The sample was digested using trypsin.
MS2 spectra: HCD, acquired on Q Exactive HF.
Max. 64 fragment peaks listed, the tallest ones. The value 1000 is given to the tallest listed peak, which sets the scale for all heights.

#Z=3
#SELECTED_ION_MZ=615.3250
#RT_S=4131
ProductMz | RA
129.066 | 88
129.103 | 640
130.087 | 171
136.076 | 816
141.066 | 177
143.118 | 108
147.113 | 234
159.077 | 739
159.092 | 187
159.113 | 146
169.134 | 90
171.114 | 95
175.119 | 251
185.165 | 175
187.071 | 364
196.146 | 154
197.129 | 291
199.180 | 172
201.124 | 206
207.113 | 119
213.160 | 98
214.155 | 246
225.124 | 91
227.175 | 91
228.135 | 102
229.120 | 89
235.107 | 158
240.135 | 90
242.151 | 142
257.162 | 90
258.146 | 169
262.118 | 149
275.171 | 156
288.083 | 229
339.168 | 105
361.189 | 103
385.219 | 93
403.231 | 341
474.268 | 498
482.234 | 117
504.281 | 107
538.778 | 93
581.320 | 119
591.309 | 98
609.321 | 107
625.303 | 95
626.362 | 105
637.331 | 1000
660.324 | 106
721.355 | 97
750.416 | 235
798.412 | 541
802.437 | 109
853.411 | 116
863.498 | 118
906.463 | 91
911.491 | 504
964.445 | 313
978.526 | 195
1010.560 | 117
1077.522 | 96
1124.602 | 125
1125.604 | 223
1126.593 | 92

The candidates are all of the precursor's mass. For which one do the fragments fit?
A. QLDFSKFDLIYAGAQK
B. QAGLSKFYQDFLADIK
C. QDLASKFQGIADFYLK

A
The number of matched b and y ions is 10 for A, 1 for B and 1 for C.

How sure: high, 99%
Peak identities: 129.066 is int. AG, 129.103 is y1-H2O, 130.087 is y1-NH3, 136.076 is immonium Y, 147.113 is y1, 199.180 is int. LI-CO, 201.124 is int. LD-CO, 207.113 is int. FS-CO, 214.155 is a2, 225.124 is b2-NH3, 227.175 is int. LI, 229.120 is int. LD, 235.107 is int. FS, 242.151 is b2, 257.162 is y2-H2O, 258.146 is y2-NH3, 275.171 is y2, 339.168 is b3-H2O, 385.219 is y4-H2O, 403.231 is y4, 474.268 is y5, 482.234 is b8-H2O^2, 504.281 is int. KFDL, 538.778 is b9-H2O^2, 609.321 is precursor-H2O^3, 637.331 is y6, 750.416 is y7, 863.498 is y8, 964.445 is b8-NH3, 978.526 is y9, 1077.522 is b9-NH3, 1125.604 is y10